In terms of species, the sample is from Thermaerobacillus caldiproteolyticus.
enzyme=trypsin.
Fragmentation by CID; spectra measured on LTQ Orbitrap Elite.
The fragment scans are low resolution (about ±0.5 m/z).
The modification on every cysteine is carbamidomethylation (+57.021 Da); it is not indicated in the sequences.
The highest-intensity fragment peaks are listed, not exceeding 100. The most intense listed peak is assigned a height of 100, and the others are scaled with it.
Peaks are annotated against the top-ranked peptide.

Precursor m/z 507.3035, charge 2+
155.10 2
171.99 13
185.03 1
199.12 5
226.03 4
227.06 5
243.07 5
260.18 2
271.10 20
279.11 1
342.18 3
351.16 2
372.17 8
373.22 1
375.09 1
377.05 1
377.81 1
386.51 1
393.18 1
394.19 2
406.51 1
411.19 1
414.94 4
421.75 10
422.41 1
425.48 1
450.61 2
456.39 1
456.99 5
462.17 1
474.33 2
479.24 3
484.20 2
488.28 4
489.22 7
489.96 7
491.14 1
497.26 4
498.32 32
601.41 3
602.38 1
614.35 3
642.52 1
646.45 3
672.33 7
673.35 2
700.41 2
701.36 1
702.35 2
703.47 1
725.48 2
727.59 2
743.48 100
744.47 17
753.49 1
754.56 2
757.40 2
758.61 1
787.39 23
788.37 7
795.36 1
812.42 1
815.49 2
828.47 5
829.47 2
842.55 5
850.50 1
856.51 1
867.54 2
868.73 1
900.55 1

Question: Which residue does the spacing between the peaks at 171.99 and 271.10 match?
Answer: The difference is 99.11, which corresponds to valine (V), residue mass 99.07.

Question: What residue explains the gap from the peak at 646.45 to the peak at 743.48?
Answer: The distance between the peaks is 97.03, which fits the residue mass of proline (P), 97.05.

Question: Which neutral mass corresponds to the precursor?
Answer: 1012.592 Da, which is the difference m/z − 1.00728 multiplied by 2.

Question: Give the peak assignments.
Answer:
m/z 646.45: y6
m/z 743.48: y7 +P
m/z 372.17: y7++
m/z 842.55: y8 +V
m/z 421.75: y8++
m/z 171.99: b2 +GN
m/z 271.10: b3 +V
m/z 725.48: y7-H2O
m/z 155.10: b2-NH3
m/z 498.32: p-H2O++
m/z 744.47: y7 M+1

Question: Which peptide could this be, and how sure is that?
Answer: GNVPTATILK [0.99]

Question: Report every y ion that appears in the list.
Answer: y6, y7 and y8.

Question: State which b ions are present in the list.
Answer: b2 and b3.

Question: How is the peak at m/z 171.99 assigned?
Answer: At m/z 171.99: b2, corresponding to the first 2 residues (GN), charge 1+.